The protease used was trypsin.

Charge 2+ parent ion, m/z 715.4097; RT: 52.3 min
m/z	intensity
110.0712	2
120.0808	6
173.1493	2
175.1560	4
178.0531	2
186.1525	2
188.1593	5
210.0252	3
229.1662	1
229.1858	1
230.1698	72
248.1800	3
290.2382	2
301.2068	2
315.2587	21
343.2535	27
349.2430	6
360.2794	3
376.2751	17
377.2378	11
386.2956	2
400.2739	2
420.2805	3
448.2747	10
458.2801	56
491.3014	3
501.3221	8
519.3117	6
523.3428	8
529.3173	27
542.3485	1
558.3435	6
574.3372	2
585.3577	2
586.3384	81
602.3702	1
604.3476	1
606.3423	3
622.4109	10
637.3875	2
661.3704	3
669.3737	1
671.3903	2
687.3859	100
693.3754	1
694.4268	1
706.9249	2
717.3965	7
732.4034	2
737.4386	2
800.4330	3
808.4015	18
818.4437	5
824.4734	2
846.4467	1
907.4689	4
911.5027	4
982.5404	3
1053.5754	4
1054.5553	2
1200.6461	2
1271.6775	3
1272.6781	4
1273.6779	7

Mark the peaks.
376.2751 [y1] | 523.3428 [y2] | 622.4109 [y3] | 737.4386 [y4] | 824.4734 [y5] | 911.5027 [y6] | 982.5404 [y7] | 1053.5754 [y8] | 377.2378 [b1] | 448.2747 [b2] | 519.3117 [b3] | 606.3423 [b4] | 693.3754 [b5] | 808.4015 [b6] | 907.4689 [b7] | 349.2430 [a1] | 420.2805 [a2] | 120.0808 [Imm-F] | 230.1698 [tag ion]

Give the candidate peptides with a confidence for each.
1) (tmt)-FAASSDVFK(tmt) - 0.99

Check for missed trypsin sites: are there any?
Zero missed sites.